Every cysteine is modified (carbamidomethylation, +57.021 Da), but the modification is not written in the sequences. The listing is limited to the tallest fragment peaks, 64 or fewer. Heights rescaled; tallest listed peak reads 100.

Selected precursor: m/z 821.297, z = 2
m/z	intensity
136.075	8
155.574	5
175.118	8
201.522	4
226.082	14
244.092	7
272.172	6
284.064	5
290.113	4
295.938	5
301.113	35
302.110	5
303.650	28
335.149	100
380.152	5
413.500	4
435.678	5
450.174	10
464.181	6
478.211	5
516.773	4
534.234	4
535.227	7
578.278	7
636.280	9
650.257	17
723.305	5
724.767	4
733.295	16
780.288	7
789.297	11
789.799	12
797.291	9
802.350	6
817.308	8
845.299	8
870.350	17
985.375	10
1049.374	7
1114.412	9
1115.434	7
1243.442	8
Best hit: [Acetyl]-SNGYEDHM[Oxidation]AEDCR
Estimated confidence: near certain
Mods: acetylation on the N-terminus and oxidation on M8
Chemical formula: C63H92N20O28S2
Theoretical neutral mass: 1640.5831 Da
Backbone bonds with an ion: 9 of 12
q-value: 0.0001
Protein match: ELAV-like protein 1 (ELAVL1, Q15717)
Residues: 2-14
Explained peaks: y2 = 335.149, b3 = 301.113, y5 = 650.257, y7-CH4SO = 870.350, y6-CH4SO = 733.295, b2-H2O = 226.082, p-CH4SO 2+ isotope = 789.799, p-CH4SO 2+ = 789.297, y3 = 450.174, y8-CH4SO = 985.375, y9-CH4SO = 1114.412, y6 = 797.291, y1 = 175.118, b7 = 845.299, b11-CH4SO = 1243.442, imm. Y = 136.075, a7 = 817.308, y8 = 1049.374, b2 = 244.092, b4 = 464.181

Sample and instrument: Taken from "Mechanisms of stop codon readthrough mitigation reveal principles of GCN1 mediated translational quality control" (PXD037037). Species in the dataset: Caenorhabditis elegans and Homo sapiens. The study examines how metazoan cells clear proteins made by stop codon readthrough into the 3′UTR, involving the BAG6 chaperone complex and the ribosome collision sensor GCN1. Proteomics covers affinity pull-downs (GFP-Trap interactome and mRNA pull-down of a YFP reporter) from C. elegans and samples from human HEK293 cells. Cleavage enzyme: trypsin. For these measurements the instrument was Q Exactive HF and fragmentation was done by HCD.